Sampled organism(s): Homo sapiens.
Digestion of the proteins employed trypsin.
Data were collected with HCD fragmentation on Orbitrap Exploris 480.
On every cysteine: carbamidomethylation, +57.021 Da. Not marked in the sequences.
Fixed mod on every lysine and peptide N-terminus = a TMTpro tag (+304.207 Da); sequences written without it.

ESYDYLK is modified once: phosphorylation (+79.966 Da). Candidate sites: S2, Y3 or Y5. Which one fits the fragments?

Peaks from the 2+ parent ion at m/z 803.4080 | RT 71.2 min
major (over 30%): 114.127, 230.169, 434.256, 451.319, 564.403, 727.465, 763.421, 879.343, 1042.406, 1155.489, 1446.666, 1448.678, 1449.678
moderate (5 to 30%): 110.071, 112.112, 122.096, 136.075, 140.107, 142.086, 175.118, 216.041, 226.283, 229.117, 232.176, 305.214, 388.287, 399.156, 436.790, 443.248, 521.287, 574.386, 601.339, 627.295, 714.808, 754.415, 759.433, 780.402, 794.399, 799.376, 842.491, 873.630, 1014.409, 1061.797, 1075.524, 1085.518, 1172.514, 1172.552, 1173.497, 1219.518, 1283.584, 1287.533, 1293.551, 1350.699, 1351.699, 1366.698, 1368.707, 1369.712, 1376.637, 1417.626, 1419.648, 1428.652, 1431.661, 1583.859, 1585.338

Y3 carries the modification: ESY(+79.97)DYLK. The assignment to Y3 agrees with b2 at 521.287 and y5 at 1085.518, while the assignment to S2 does not. The signal assigned to y3 at 727.465, y4 at 842.491 and b4 at 879.343 is compatible with Y3 and not with Y5.

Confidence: 99%
Ion assignments:
mz,ion
136.075,immonium Y
216.041,immonium Y(ph)
305.214,tag ion
434.256,b1
451.319,y1
521.287,b2
564.403,y2
727.465,y3
754.415,p-H3PO4++
794.399,p-H2O++
842.491,y4
879.343,b4
1014.409,a5
1042.406,b5
1085.518,y5
1155.489,b6
1172.552,y6